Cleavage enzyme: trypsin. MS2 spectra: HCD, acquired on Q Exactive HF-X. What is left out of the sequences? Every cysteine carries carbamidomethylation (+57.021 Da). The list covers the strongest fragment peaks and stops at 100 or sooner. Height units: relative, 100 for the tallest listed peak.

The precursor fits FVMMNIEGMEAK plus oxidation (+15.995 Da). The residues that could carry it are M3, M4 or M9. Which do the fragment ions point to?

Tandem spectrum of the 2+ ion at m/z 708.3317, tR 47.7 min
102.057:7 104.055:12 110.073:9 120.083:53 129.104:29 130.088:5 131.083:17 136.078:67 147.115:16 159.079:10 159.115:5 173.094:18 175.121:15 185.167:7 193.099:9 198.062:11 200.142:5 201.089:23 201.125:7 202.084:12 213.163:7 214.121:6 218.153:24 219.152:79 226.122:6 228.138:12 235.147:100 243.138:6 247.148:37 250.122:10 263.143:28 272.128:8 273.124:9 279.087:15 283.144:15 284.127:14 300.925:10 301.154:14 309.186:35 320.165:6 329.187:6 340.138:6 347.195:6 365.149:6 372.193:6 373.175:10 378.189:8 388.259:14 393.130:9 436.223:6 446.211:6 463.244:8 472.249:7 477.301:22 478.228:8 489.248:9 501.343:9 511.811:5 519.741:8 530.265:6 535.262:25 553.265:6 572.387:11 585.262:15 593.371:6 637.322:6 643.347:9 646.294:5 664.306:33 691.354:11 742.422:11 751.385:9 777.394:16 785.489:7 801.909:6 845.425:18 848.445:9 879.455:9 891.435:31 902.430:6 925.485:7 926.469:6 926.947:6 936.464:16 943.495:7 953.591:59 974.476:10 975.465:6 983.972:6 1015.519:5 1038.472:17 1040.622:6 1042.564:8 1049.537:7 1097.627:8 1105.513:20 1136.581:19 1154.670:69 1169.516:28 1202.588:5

Judged by b3 at 378.189, y9++ at 519.741 and y9 at 1038.472, the fit is to M4 and not to M3. Looking at y5 at 535.262, y6 at 664.306 and y8 at 891.435, the match is with M4, not with M9. FVMM[+15.9949]NIEGMEAK, with M4 as the site.

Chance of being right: 0.99
Matched peaks: {"immonium E": 102.057, "immonium M": 104.055, "immonium F": 120.083, "y1-H2O": 129.104, "y1-NH3": 130.088, "y1": 147.115, "y2-H2O": 200.142, "y2-NH3": 201.125, "y2": 218.153, "a2": 219.152, "b2": 247.148, "y3-H2O": 329.187, "y3": 347.195, "b3": 378.189, "int. MM[+15.9949]N": 393.130, "y9++": 519.741, "y5": 535.262, "y10-CH4SO++": 553.265, "y10++": 585.262, "y6-H2O": 646.294, "y6": 664.306, "y7": 777.394, "y8": 891.435, "y9-CH4SO": 974.476, "y9": 1038.472, "y10-CH4SO": 1105.513, "y10": 1169.516}
Likely co-fragmented peptide: YVGGSPANVAIGLAK/2 at m/z 708.91, with b2 263.143, b3 320.165, y4 388.259, y5 501.343, y6 572.387, b9 845.425, y10 953.591, y11 1040.622, y13 1154.670